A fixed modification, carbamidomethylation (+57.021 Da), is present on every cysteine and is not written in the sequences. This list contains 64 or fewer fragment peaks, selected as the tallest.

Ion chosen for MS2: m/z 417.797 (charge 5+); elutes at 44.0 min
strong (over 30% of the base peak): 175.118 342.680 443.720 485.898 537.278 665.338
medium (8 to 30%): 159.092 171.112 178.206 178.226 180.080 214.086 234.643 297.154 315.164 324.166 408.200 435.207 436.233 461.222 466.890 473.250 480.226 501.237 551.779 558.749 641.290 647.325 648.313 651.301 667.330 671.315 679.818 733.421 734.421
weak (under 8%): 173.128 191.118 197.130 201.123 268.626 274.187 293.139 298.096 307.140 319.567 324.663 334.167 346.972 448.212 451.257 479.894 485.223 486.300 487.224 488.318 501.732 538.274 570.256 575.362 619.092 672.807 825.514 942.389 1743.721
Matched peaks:
y1 +R	175.118
y3^2 +HR	234.643
y5^2 +SE	342.680
y6^2 +M	408.200
y7^2 +A	443.720
y9^2 +DD	558.749
y10^2 +K[GG]	679.818
y11^3 +P	485.898
b2 +LS	201.123
b3 +N	315.164
b4 +W	501.237
y3-NH3	451.257
y5-NH3	667.330
y5-NH3^2	334.167
y7-NH3^2	435.207
b3-H2O	297.154
a2	173.128
a4	473.250
PK[GG]DDA internal	641.290
imm(W)	159.092
Candidate peptides:
1) LSNWEPK[GG]DDAMSEHRR (prob. 0.99)
Formula: C86H133N29O30S
Calculated mass: 2083.9494 Da
Matched intensity: 49%
Bond coverage: 11 of 15
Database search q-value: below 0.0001
From protein: Baculoviral IAP repeat-containing protein 2 (BIRC2, Q13490)
Taxon: Homo sapiens

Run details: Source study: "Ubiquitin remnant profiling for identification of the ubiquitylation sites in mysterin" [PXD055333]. Biological source: Homo sapiens. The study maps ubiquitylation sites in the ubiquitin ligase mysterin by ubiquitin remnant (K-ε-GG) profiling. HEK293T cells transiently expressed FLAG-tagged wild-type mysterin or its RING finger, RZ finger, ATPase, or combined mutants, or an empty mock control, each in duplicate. Sample details: strain: HEK293T; material: cells; genotype: mysterin ATPase mutant (K2426A/K2775A) overexpression; extract: K-ε-GG ubiquitin remnant peptide enrichment. The protease here was trypsin. Note that the data were acquired on Orbitrap Fusion Lumos with HCD fragmentation.